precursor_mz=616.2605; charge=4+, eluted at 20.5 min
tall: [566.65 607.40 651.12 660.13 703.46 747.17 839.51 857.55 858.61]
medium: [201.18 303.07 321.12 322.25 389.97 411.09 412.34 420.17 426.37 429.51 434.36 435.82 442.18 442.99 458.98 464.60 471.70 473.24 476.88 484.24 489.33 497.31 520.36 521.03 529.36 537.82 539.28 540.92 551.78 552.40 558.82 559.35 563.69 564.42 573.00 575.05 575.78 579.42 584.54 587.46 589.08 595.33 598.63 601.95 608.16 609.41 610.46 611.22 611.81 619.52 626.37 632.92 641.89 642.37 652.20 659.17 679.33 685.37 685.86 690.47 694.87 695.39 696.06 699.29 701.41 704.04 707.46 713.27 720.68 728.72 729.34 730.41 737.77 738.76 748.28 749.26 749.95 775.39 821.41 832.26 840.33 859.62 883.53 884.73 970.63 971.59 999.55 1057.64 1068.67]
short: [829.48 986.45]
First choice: SEQHGSSSGLSSSYGQHGSGSHQSS, near certain, 99%
Precursor error: +0.1 ppm
Explained intensity: 38%
Cleavage: one end was not made by the enzyme
Order not shown by the fragments: S1-G5, S13-Y14, G15-Q16, H17-S25
What each peak is: 539.28 = b5, 573.00 = b12(2+), 626.37 = b6, 651.12 = y13-H2O(2+), 660.13 = y13(2+), 695.39 = b7-H2O, 703.46 = y14(2+), 729.34 = y8-NH3, 747.17 = y15(2+), 832.26 = y17(2+), 839.51 = b9-H2O, 840.33 = b9-H2O+i, 857.55 = b9, 858.61 = b9+i, 883.53 = y9, 970.63 = b10, 971.59 = b10+i, 1057.64 = b11, 1068.67 = y11

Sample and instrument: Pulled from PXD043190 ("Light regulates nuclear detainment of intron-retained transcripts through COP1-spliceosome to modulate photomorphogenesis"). Material from Arabidopsis thaliana was analysed. Sample conditions: genotype: DCS4 overexpression (Flag tag); treatment: immunoprecipitation bait DCS4 (Flag tag). Protein cleavage by trypsin. Instrument and fragmentation method: Orbitrap Fusion, HCD. MS2 resolution: low (0.5 m/z tolerance).